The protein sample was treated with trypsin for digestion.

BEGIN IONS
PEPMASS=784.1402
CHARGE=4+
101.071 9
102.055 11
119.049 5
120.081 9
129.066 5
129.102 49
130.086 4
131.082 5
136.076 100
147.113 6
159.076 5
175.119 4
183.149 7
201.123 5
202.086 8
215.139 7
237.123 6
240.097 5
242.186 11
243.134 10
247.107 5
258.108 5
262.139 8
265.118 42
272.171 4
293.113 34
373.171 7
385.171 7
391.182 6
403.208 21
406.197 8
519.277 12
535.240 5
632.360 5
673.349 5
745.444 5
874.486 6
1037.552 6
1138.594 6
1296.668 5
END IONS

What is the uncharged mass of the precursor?
3132.532 Da, i.e. (m/z − 1.00728) × 4.

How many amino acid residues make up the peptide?
The peptide is 27 residues long.

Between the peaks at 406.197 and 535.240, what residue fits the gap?
The two peaks differ by 129.043; this matches glutamate (E), residue mass 129.043.

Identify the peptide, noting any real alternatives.
YELELKPTGEVEQYSASATYELLKEDK
Probability correct: 99%

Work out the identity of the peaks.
{"147.113": "y1", "262.139": "y2", "391.182": "y3", "519.277": "y4", "632.360": "y5", "745.444": "y6", "874.486": "y7", "1037.552": "y8", "1138.594": "y9", "1296.668": "y11", "293.113": "b2", "406.197": "b3", "535.240": "b4", "129.102": "y1-H2O", "130.086": "y1-NH3", "373.171": "y3-H2O", "265.118": "a2", "131.082": "internal TG-CO", "159.076": "internal TG", "215.139": "internal EL-CO", "240.097": "internal EQ-H2O", "242.186": "internal LK", "243.134": "internal EL", "258.108": "internal EQ", "385.171": "internal PTGE", "101.071": "imm Q", "102.055": "imm E", "136.076": "imm Y"}

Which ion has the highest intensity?
m/z 136.076 is identified as imm Y, representing the immonium ion of tyrosine.

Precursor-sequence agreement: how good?
Error -2.3 ppm vs. calculated m/z 784.1420.

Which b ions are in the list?
b2, b3 and b4.